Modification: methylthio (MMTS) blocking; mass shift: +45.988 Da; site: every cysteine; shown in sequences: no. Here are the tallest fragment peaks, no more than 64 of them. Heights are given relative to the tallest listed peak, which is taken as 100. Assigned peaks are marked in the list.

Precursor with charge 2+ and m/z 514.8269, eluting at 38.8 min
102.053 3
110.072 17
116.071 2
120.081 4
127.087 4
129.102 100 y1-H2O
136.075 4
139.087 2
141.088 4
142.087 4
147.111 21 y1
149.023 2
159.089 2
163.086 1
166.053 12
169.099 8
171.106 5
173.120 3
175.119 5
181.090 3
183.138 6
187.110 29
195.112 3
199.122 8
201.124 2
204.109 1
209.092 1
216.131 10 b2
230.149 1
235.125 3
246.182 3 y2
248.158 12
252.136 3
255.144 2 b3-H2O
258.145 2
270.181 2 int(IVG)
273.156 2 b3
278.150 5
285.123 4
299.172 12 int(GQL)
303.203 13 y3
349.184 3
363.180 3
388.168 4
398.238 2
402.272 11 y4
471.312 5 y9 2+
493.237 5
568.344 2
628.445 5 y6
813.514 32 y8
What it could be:
1. SKGQLIVGVK - 99%
Modified residues: none
Formula: C46H85N13O13
Theoretical neutral mass: 1027.6390 Da
Matched intensity: 55%
Bond coverage: 8 of 9
Species: Campylobacter jejuni
Measured neutral mass: 1027.639 Da
Order not fixed by the main ion series: none

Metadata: Source organism: Campylobacter jejuni subsp. jejuni 81116. Conditions of this sample: strain: 81116; genome: CP000814; material: cells; extract: periplasmic proteins (osmotic shock, TCA precipitation); medium: BHI with 5% fetal bovine serum; time: 16-18 h; setting: microaerobic, 37 °C. Proteolysis was carried out with trypsin. Run on Q Exactive.